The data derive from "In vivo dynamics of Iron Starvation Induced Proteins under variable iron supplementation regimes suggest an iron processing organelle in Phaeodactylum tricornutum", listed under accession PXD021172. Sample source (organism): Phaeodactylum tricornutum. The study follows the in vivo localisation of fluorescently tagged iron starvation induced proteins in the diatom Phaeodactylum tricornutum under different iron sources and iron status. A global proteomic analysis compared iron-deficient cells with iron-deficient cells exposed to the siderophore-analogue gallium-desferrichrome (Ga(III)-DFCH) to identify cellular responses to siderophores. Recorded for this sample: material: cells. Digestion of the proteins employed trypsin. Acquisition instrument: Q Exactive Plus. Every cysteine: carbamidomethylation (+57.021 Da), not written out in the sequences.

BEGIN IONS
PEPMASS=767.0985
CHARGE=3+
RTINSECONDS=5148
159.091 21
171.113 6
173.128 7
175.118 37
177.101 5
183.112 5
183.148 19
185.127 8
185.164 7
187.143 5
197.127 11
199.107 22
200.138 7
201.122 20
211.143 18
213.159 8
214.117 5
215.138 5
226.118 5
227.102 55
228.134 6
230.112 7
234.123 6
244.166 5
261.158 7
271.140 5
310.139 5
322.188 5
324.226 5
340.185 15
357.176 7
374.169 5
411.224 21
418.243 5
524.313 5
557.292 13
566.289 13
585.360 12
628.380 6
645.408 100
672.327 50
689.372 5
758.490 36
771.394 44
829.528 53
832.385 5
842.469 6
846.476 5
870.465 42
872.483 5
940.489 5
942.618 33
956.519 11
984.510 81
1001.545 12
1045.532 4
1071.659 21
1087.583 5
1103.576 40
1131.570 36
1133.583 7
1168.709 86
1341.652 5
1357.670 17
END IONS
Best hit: ALRTDDVVNFPEIAIPLLFR, 99%
Elemental formula: C107H171N27O29; Calculated mass: 2298.2736 Da; Stretches of unproven order: A1-L2, R3-D6, P16-L18
Peak assignments: y1+ = 175.118, internal IP-CO = 183.148, b2+ = 185.127, internal PE-CO = 199.107, internal IP = 211.143, internal VN = 214.117, internal PE = 227.102, internal LF = 261.158, y2+ = 322.188, internal IPL = 324.226, internal PEI = 340.185, internal FPE = 374.169, internal PEIA = 411.224, y3-NH3+ = 418.243, b10-H2O++ = 557.292, b10++ = 566.289, y5-NH3+ = 628.380, y5+ = 645.408, b6+ = 672.327, y6+ = 758.490, b7+ = 771.394, y7+ = 829.528, a8+ = 842.469, b8+ = 870.465, y8+ = 942.618, a9+ = 956.519, b9+ = 984.510, y9+ = 1071.659, a10+ = 1103.576, b10+ = 1131.570, y10+ = 1168.709, b12+ = 1357.670